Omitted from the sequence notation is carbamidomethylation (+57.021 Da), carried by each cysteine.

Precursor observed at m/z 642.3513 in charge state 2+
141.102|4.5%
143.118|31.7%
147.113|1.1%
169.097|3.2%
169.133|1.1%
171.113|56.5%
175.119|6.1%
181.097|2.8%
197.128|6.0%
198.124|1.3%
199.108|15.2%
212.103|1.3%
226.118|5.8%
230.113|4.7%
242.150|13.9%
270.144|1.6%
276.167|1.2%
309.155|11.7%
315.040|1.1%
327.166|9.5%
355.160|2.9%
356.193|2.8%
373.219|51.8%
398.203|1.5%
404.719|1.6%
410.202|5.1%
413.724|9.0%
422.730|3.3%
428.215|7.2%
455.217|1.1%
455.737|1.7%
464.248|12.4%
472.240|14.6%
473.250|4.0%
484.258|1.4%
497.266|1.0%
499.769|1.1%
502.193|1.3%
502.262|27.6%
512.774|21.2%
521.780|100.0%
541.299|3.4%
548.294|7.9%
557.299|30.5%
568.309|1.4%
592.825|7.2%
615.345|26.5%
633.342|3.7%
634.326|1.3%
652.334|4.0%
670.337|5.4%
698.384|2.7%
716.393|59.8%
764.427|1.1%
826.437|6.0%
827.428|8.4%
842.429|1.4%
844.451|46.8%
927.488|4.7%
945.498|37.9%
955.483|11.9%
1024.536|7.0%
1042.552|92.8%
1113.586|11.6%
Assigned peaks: 175.119 [y1 +R]; 276.167 [y2 +T]; 373.219 [y3 +P]; 502.262 [y4 +E]; 615.345 [y5 +L]; 716.393 [y6 +T]; 844.451 [y7 +Q]; 422.730 [y7^2+]; 945.498 [y8 +T]; 473.250 [y8^2+]; 1042.552 [y9 +P]; 521.780 [y9^2+]; 1113.586 [y10 +A]; 557.299 [y10^2+]; 171.113 [b2 +GL]; 242.150 [b3 +A]; 568.309 [b6 +PTQ]; 356.193 [y3-NH3]; 698.384 [y6-H2O]; 826.437 [y7-H2O]; 827.428 [y7-NH3]; 413.724 [y7-H2O^2+]; 927.488 [y8-H2O]; 464.248 [y8-H2O^2+]; 1024.536 [y9-H2O]; 512.774 [y9-H2O^2+]; 548.294 [y10-H2O^2+]; 652.334 [b7-NH3]; 764.427 [b8-H2O]; 143.118 [a2]; 633.342 [precursor-H2O^2+]; 141.102 [AP-CO internal]; 169.097 [AP internal]; 181.097 [PT-H2O internal]; 199.108 [PT internal]; 212.103 [TQ-H2O internal]; 230.113 [TQ internal]; 270.144 [APT internal]; 309.155 [PTQ-H2O internal]; 327.166 [PTQ internal]; 398.203 [APTQ internal]; 428.215 [PTQT internal]; 472.240 [QTLE internal]; 541.299 [PTQTL internal]; 670.337 [PTQTLE internal]
Call: GLAPTQTLEPTR
Certainty: 99%
Modifications: none
Monoisotopic mass: 1282.6881 Da
Bond coverage: 10 of 11
Taxon: Homo sapiens
Order not shown by the fragments: G1-L2

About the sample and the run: The sample under study is from Homo sapiens. The peptide ions were fragmented by HCD.